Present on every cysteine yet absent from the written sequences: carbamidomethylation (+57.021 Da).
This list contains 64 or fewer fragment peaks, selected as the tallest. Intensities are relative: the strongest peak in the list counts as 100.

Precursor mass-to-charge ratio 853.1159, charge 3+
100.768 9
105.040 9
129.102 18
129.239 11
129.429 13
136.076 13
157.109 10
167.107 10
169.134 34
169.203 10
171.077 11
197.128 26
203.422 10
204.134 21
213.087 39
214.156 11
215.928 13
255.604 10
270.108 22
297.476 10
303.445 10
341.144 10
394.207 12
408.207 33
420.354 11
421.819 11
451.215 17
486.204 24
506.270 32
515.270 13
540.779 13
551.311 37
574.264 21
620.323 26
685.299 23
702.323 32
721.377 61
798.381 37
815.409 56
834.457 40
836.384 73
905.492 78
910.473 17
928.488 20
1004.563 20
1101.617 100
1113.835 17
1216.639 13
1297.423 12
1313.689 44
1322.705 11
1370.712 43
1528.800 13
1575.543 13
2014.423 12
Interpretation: QLNM[Oxidation]AQIITSAGPDPVAITTESVGK (0.90)
Mods: oxidation on M4; Molecular formula: C109H185N29O39S; Calculated mass: 2556.3105 Da; Precursor error: +6.0 ppm; Explained intensity: 67%; Bonds covered: 15 of 24; Protein: Phosphate-binding protein PstS 2 (pstS2, P9WGT9); Position in protein: 254-278
Interpreted peaks:
* 129.102 = y1-18
* 169.134 = int. PV-28
* 197.128 = int. PV
* 204.134 = y2
* 213.087 = int. PD
* 214.156 = a2
* 270.108 = int. GPD
* 341.144 = int. AGPD
* 486.204 = b4-17
* 551.311 = y11(2+)
* 574.264 = b5
* 620.323 = y6
* 685.299 = b6-17
* 702.323 = b6
* 721.377 = y7
* 798.381 = b7-17
* 815.409 = b7
* 834.457 = y8
* 905.492 = y9
* 910.473 = b8-18
* 928.488 = b8
* 1004.563 = y10
* 1101.617 = y11
* 1216.639 = y12
* 1313.689 = y13
* 1370.712 = y14
* 1528.800 = y16

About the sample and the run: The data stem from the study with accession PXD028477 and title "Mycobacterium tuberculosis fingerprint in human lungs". The study covers Homo sapiens and Mycobacterium tuberculosis H37Rv. The digest was prepared with trypsin. Acquisition instrument: Q Exactive HF-X.